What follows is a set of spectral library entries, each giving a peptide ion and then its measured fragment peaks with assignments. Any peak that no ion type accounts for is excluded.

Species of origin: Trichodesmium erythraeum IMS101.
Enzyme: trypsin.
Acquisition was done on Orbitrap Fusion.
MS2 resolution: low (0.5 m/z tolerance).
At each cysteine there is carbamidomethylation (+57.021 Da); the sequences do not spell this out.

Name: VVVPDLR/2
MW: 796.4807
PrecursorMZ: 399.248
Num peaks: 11
158.0 11 y1-NH3
171.1 37 a2
175.1 24 y1
199.2 23 b2
271.2 9 y2-NH3
288.1 100 y2
298.2 4 b3
500.2 17 y4
599.3 13 y5
600.4 6 y5 isotope
698.4 7 y6
Reliability: 0.99

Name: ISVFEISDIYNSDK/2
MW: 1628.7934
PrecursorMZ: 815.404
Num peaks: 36
147.2 10 y1
173.2 17 a2
183.2 22 b2-H2O
201.2 42 b2
262.1 15 y2
282.2 82 b3-H2O
300.2 23 b3
331.2 9 y3-H2O
349.2 35 y3
350.2 10 y3 isotope
419.2 11 a4
429.3 13 b4-H2O
445.2 43 y4-H2O
447.3 15 b4
463.2 95 y4
464.2 23 y4 isotope
548.3 10 a5
558.3 22 b5-H2O
559.3 9 b5-H2O isotope
576.3 26 b5
592.2 20 y10^2
609.2 17 y5-NH3
626.3 88 y5
627.3 34 y5 isotope
722.3 9 y6-NH3
739.4 53 y6
740.4 29 y6 isotope
854.3 36 y7
855.4 17 y7 isotope
924.4 15 y8-NH3
941.4 100 y8
942.4 60 y8 isotope
1054.5 73 y9
1055.4 53 y9 isotope
1183.5 42 y10
1330.5 35 y11
Reliability: 0.99

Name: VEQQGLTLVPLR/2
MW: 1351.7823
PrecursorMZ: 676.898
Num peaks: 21
175.1 30 y1
201.1 19 a2
229.1 20 b2
288.2 11 y2
357.1 23 b3
368.2 26 y3-NH3
385.2 76 y3
386.2 28 y3 isotope
467.2 10 b4-H2O
484.3 27 y4
597.4 30 y5
598.3 12 y5 isotope
698.4 56 y6
699.4 28 y6 isotope
738.3 16 b7-H2O
811.5 22 y7
868.5 100 y8
996.5 41 y9
997.6 24 y9 isotope
1124.7 23 y10
1125.6 11 y10 isotope
Reliability: 0.99

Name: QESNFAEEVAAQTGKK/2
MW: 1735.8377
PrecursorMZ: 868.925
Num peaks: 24
230.1 28 a2
241.0 25 b2-NH3
258.2 26 y2-NH3 or b2
328.1 28 b3-NH3
332.2 17 y3
433.2 41 y4
441.1 20 b4-H2O
442.1 35 b4-NH3
561.3 42 y5
589.3 100 b5-NH3
590.3 18 b5-NH3 isotope
632.3 53 y6
660.2 32 b6-NH3
802.6 32 y8
859.9 68 prec-H2O^2
907.3 22 a8
917.4 16 b8-H2O
931.5 51 y9
932.4 25 y9 isotope
1060.5 45 y10
1061.5 29 y10 isotope
1088.4 22 b10-NH3
1131.6 80 y11
1479.7 19 y14
Reliability: 0.99

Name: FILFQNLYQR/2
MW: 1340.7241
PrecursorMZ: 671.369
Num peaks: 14
175.1 32 y1
233.1 100 a2
261.2 62 b2
303.2 21 y2
374.2 32 b3
466.2 23 y3
579.4 16 y4
598.0 14 y9^2
693.4 45 y5
746.3 12 b6-NH3
804.4 30 y6-NH3
821.4 90 y6
968.4 66 y7
1081.6 83 y8
Reliability: 0.99